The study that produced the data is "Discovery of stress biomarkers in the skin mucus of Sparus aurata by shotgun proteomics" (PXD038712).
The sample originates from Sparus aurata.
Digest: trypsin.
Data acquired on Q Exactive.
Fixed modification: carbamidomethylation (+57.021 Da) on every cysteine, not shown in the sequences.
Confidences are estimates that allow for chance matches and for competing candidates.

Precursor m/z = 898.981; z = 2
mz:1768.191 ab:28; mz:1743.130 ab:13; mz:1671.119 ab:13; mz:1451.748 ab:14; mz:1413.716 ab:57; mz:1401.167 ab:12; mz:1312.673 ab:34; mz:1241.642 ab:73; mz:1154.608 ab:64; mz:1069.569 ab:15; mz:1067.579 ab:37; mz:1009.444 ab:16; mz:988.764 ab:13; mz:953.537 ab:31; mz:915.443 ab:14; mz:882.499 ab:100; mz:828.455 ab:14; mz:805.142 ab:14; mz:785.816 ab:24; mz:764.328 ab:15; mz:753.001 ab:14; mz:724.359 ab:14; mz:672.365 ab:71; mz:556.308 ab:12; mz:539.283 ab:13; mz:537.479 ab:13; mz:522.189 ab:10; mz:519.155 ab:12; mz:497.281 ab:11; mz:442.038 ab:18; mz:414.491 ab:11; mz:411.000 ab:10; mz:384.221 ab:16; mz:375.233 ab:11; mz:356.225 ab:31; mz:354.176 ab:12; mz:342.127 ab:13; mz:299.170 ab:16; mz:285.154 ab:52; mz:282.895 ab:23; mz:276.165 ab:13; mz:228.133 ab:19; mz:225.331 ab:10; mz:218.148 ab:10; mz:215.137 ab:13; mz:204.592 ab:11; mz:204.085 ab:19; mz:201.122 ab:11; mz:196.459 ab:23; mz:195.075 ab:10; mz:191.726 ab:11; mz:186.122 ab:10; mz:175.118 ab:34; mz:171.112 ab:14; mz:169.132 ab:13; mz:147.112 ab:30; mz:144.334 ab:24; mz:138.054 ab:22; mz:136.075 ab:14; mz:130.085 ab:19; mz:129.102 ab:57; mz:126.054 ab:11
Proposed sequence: LGNVTASSNAPLPAEVTR 0.99
Formula: C76H129N23O27
Calculated monoisotopic mass: 1795.9428 Da
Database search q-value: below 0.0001
From protein: Gamma-tubulin complex component (TUBGCP2, A0A671YKP2)
Position in protein: 141-158
Taxon: Sparus aurata
Neutral mass: 1795.947 Da
Interpreted peaks: 171.112 (b2), 175.118 (y1), 201.122 (int(VT)), 276.165 (y2), 285.154 (b3), 356.225 (a4), 375.233 (y3), 384.221 (b4), 539.283 (b6-NH3), 556.308 (b6), 672.365 (y6), 882.499 (y8), 915.443 (b10), 953.537 (y9), 1067.579 (y10), 1154.608 (y11), 1241.642 (y12), 1312.673 (y13), 1413.716 (y14)